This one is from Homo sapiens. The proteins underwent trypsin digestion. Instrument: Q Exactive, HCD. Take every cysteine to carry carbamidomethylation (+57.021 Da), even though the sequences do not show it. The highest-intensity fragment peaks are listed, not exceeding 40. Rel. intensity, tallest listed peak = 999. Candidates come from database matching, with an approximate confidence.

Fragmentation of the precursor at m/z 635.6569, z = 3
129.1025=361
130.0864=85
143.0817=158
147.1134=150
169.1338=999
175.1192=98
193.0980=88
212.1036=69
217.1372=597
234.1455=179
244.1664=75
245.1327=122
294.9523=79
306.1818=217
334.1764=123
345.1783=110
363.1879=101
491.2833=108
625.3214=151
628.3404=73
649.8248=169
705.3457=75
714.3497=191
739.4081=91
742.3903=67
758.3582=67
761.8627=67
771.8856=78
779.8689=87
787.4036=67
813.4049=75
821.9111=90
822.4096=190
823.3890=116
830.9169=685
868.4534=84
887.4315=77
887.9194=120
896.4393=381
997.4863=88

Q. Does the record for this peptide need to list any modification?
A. No, none.

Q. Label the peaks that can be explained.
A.
129.1025,y1-H2O
130.0864,y1-NH3
147.1134,y1
217.1372,a2
234.1455,y2
245.1327,b2
345.1783,y3-H2O
363.1879,y3
491.2833,y4
628.3404,y5
705.3457,y12-NH3²⁺
742.3903,y6
771.8856,b13²⁺
787.4036,y13²⁺
821.9111,y14-H2O²⁺
822.4096,y14-NH3²⁺
830.9169,y14²⁺
887.4315,y15-H2O²⁺
887.9194,y15-NH3²⁺
896.4393,y15²⁺

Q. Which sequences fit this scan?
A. LMSFRPICSANHKESK - 99%